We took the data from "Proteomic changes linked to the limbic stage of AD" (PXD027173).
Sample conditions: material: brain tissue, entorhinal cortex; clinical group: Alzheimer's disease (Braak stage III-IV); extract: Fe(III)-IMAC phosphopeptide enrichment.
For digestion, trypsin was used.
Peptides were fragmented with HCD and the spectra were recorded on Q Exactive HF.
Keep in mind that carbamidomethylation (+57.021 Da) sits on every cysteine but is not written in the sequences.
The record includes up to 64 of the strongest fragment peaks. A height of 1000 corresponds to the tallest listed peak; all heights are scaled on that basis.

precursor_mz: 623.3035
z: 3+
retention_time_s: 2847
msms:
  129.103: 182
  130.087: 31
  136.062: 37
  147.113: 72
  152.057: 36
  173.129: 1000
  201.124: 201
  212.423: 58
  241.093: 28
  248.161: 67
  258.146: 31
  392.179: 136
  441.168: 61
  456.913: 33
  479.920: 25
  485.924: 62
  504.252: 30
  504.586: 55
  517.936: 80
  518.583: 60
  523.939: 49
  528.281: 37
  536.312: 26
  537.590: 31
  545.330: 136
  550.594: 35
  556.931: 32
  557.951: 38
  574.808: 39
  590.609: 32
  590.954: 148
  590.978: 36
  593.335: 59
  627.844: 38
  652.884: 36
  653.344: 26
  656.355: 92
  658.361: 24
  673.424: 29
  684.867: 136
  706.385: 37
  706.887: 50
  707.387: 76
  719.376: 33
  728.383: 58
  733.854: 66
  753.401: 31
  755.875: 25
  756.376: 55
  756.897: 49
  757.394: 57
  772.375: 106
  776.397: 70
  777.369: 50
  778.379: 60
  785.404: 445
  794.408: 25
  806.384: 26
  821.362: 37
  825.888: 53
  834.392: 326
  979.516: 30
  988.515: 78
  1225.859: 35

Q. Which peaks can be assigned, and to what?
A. 147.11 = y1 +K; 248.16 = y2 +T; 545.33 = y5 +PSI; 673.42 = y6 +K; 536.31 = y12++; 593.34 = y14++ +GG; 733.85 = y17++ +GGS[+79.9663]; 777.37 = y18++ +S; 537.59 = y19+++ +G; 834.39 = y20++ +G; 201.12 = b2 +SI; 258.15 = b3 +G; 129.10 = y1-H2O; 130.09 = y1-NH3; 627.84 = y15-H3PO4++; 656.36 = y16-H3PO4++; 684.87 = y17-H3PO4++; 728.38 = y18-H3PO4++; 756.90 = y19-H3PO4++; 785.40 = y20-H3PO4++; 173.13 = a2; 757.39 = y19-H3PO4++ 13C

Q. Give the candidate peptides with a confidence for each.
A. SIGGSGGS[+79.9663]GGGGGGGLKPSITK - 99%